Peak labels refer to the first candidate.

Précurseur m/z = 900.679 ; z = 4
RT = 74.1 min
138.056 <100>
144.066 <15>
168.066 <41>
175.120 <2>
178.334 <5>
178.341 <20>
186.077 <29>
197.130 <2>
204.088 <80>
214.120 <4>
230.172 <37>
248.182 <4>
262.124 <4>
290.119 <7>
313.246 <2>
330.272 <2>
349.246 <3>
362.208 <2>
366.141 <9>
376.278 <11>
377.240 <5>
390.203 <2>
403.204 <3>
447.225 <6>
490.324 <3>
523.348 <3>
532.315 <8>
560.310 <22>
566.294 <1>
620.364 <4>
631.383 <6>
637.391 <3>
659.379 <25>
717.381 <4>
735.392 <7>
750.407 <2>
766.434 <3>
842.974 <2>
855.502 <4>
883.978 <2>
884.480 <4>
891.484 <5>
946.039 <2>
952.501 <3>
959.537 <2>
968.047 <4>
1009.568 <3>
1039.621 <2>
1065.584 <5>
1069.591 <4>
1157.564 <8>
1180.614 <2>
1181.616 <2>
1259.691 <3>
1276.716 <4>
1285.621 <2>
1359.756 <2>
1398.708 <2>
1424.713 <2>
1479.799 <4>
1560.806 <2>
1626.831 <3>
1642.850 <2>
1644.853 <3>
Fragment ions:
- 376.278: y1
- 490.324: y2
- 1276.716: y9
- 390.203: b1
- 447.225: b2
- 560.310: b3
- 659.379: b4
- 855.502: b6
- 1039.621: b8
- 750.407: y4-17
- 1259.691: y9-17
- 362.208: a1
- 532.315: a3
- 631.383: a4
- 138.056: ox HexNAc fragment
- 144.066: ox HexNAc fragment
- 168.066: ox HexNAc-2H2O
- 186.077: ox HexNAc-H2O
- 204.088: ox HexNAc
- 366.141: ox HexHexNAc
- 968.047: Y0(2+)
- 1069.591: Y1(2+)
- 197.130: internal VP
- 230.172: tag ion
Rank 1: [TMT6plex]-C[Carbamidomethyl]GLVPVLAENYN[Glycan:HexNAc5Hex4]K[TMT6plex] with an M+1 precursor
Estimated confidence: probable, 90%
Elemental formula: C145[13C]8H250N24[15N]2O69S
Theoretical neutral mass: 3597.6783 Da
Explained intensity: 74%
Cleavages seen: 8 of 12
Protein's organism: Homo sapiens
Neutral mass: 3598.687 Da (M+1 peak)
Order not shown by the fragments: P5-V6, L7-A8, E9-Y11

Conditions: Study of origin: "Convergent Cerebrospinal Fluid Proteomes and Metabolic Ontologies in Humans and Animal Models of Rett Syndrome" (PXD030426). The study's record names Homo sapiens and Rattus norvegicus. enzyme=trypsin. Mass spectrometer Orbitrap Fusion Lumos, fragmentation HCD.